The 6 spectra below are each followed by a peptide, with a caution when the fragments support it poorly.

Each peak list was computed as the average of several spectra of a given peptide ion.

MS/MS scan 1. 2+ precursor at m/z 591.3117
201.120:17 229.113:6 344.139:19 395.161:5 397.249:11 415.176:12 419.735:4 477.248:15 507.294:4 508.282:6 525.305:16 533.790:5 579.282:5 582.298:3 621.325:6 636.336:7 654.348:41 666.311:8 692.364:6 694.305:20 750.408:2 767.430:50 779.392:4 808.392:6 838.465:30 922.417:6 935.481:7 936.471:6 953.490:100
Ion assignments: 397.249 (y3 +HIK); 525.305 (y4 +Q); 654.348 (y5 +E); 767.430 (y6 +L); 838.465 (y7 +A); 419.735 (y7++); 953.490 (y8 +N[+0.9840]); 477.248 (y8++); 533.790 (y9++ +I); 229.113 (b2 +DI); 344.139 (b3 +N[+0.9840]); 415.176 (b4 +A); 922.417 (b8); 507.294 (y4-H2O); 508.282 (y4-NH3); 636.336 (y5-H2O); 750.408 (y6-NH3); 935.481 (y8-H2O); 936.471 (y8-NH3); 201.120 (a2); 582.298 (prec-H2O++); 395.161 (internal-EQH)
Plausible peptides:
1. DIN[+0.9840]ALEQHIK (near certain)
Chemical formula: C51H84N14O18; Theoretical neutral mass: 1180.6088 Da; Protein: Probable UDP-arabinopyranose mutase 1 (UPTG, P80607); Taxon: Zea mays

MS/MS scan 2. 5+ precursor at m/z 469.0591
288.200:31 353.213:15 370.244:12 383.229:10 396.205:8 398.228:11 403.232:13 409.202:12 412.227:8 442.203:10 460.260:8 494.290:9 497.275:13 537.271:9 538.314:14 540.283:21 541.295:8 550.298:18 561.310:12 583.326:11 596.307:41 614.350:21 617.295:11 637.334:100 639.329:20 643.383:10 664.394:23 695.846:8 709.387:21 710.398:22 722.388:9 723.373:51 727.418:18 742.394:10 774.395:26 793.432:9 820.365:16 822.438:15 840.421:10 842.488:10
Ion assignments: 288.200 (y2 +IR); 403.232 (y3 +D); 540.283 (y4 +H); 637.334 (y5 +P); 774.395 (y6 +H); 639.329 (y11++); 561.310 (b11++); 541.295 (y4 isotope)
Plausible peptides:
1. APLESLKPVEGLGIYHPHDIR (very likely)
Chemical formula: C107H169N29O30; Theoretical neutral mass: 2340.2590 Da

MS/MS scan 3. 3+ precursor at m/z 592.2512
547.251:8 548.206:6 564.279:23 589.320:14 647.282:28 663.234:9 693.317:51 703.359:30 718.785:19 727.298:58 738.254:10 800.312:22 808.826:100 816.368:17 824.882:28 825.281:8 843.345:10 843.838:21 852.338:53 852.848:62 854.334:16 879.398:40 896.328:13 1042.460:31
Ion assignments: 564.279 (y4); 693.317 (y5 +E); 879.398 (y6 +W); 1042.460 (y7 +Y); 647.282 (y9++ +NH); 808.826 (y11++ +YC[+57.0215]); 852.338 (y12++ +S); 896.328 (b7); 663.234 (b10++ +WEN); 547.251 (y4-NH3); 800.312 (y11-NH3++); 843.345 (y12-H2O++); 843.838 (y12-NH3++); 852.848 (y12++ isotope)
Plausible peptides:
1. ASYC[+57.0215]NHYWENQFR (near certain)
Chemical formula: C79H103N23O23S; Theoretical neutral mass: 1773.7318 Da

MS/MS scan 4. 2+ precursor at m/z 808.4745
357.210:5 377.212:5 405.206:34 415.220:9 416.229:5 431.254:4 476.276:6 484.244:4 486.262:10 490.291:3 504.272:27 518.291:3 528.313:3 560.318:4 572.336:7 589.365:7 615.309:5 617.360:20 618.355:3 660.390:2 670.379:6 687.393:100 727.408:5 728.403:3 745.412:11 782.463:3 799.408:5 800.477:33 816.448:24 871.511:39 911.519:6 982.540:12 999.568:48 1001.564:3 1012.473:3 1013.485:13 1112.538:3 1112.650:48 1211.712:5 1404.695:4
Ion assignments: 687.393 (y6); 800.477 (y7 +L); 871.511 (y8 +A); 999.568 (y9 +Q); 1112.650 (y10 +L); 1211.712 (y11 +V); 405.206 (b4); 504.272 (b5 +V); 617.360 (b6 +L); 745.412 (b7 +Q); 816.448 (b8 +A); 572.336 (y5-H2O); 782.463 (y7-H2O); 982.540 (y9-NH3); 486.262 (b5-H2O); 727.408 (b7-H2O); 911.519 (b9-H2O); 377.212 (a4); 476.276 (a5); 589.365 (a6); 618.355 (b6 isotope); 728.403 (b7-H2O isotope)
Plausible peptides:
1. ASVFVLQALPTTQIK (very likely)
Chemical formula: C75H126N18O21; Theoretical neutral mass: 1614.9345 Da

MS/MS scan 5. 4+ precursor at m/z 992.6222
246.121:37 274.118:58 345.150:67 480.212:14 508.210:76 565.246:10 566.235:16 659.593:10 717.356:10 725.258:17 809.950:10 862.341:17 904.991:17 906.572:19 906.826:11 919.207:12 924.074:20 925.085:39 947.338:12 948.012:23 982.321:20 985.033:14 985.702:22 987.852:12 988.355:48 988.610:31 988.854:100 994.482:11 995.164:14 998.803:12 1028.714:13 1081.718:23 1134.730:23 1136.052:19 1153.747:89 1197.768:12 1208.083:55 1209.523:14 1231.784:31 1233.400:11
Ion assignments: 717.356 (y6); 862.341 (y14++); 1081.718 (y26+++); 906.572 (y29++++ +YGC[+57.0215]); 274.118 (b2 +C[+57.0215]L); 345.150 (b3 +A); 508.210 (b4 +Y); 565.246 (b5 +G); 725.258 (b6 +C[+57.0215]); 246.121 (a2); 480.212 (a4); 988.355 (prec-NH3++++); 906.826 (y29++++ isotope); 988.610 (prec-NH3++++ isotope); 988.854 (prec-NH3++++ 2nd isotope)
Plausible peptides:
1. C[+57.0215]LAYGC[+57.0215]C[+57.0215]ELEN[+0.9840]ATC[+57.0215]C[+57.0215]EDHSSC[+57.0215]C[+57.0215]PHDYPVC[+57.0215]SVR (toss-up)

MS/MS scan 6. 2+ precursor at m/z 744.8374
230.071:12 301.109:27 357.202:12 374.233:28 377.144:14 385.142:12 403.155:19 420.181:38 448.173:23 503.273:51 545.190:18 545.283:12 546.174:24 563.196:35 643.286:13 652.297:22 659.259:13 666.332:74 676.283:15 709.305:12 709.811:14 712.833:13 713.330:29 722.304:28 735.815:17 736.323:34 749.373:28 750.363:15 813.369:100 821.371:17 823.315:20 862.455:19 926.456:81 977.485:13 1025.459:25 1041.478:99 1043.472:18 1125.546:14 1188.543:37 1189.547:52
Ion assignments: 374.233 (y3 +QVK); 503.273 (y4 +E); 666.332 (y5 +Y); 813.369 (y6 +M[+15.9949]); 926.456 (y7 +L); 1041.478 (y8 +D); 1188.543 (y9 +F); 709.305 (y11++ +N[+0.9840]N); 301.109 (b3 +AN[+0.9840]N); 448.173 (b4 +F); 563.196 (b5 +D); 676.283 (b6 +L); 823.315 (b7 +M[+15.9949]); 357.202 (y3-NH3); 749.373 (y6-CH4SO); 862.455 (y7-CH4SO); 977.485 (y8-CH4SO); 643.286 (y10-NH3++); 545.190 (b5-H2O); 546.174 (b5-NH3); 659.259 (b6-NH3); 420.181 (a4); 712.833 (prec-CH4SO++); 735.815 (prec-H2O++); 230.071 (internal-N[+0.9840]N); 377.144 (internal-N[+0.9840]NF); 709.811 (y11++ isotope); 1189.547 (y9 isotope)
Plausible peptides:
1. AN[+0.9840]NFDLM[+15.9949]YEQVK (toss-up)
2. ANN[+0.9840]FDLM[+15.9949]YEQVK (toss-up)

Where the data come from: Source organism: Zea mays. These are CID spectra.